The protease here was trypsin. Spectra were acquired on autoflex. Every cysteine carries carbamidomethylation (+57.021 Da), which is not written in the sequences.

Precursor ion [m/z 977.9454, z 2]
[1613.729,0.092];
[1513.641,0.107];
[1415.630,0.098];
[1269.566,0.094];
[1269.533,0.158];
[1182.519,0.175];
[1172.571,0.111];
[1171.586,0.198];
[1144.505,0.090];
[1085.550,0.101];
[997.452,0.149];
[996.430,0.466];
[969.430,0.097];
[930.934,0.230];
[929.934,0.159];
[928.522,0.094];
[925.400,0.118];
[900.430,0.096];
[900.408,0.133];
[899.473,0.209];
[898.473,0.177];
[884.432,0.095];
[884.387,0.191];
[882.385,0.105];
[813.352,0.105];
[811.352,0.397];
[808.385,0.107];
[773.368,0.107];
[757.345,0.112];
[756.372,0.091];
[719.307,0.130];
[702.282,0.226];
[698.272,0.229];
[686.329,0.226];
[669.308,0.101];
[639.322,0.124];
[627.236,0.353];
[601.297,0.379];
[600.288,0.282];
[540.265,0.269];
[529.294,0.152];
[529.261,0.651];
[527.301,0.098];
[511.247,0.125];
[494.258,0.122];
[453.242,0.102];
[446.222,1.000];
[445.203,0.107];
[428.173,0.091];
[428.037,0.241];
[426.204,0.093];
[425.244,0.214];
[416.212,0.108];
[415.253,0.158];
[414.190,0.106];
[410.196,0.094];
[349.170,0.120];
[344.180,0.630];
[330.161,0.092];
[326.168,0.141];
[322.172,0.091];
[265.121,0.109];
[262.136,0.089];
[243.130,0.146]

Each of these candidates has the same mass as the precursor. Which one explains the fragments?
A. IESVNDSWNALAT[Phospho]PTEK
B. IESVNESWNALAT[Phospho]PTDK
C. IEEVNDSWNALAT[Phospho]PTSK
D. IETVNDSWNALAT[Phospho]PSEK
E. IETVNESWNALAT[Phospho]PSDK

E
Tally of matched b and y ions: 3 for A, 4 for B, 1 for C, 2 for D and 15 for E.

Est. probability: 98%
Explained peaks:
| m/z | ion |
|---|---|
| 446.22 | y4 |
| 529.26 | y5-98 |
| 344.18 | b3 |
| 996.43 | y9 |
| 811.35 | y7 |
| 627.24 | y5 |
| 600.29 | y6-98 |
| 540.27 | b5-17 |
| 698.27 | y6 |
| 686.33 | b6 |
| 425.24 | b4-18 |
| 1171.59 | y11-98 |
| 898.47 | y9-98 |
| 1182.52 | y10 |
| 243.13 | b2 |
| 326.17 | b3-18 |
| 349.17 | y3 |
| 773.37 | b7 |
| 882.39 | y8 |
| 669.31 | b6-17 |
| 969.43 | precursor-17^2 |
| 1269.57 | y11 |
| 1144.51 | b10 |
| 262.14 | y2 |